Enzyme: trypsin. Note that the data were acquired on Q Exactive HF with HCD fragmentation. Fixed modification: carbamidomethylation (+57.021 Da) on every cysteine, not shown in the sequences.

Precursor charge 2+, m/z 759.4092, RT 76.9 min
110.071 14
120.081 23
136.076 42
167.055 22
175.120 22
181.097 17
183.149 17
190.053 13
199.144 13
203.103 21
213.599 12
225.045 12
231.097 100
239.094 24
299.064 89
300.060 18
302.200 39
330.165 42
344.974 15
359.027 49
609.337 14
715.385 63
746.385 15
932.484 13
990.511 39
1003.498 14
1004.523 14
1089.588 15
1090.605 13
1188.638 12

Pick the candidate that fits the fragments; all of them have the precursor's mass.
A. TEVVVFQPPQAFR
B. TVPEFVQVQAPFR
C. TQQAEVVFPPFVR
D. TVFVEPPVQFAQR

A.

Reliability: 0.99
Identified fragments:
120.081	Imm-F
175.120	y1
199.144	internal-VV
203.103	a2
231.097	b2
330.165	b3
715.385	y6
990.511	y8
1089.588	y9
1188.638	y10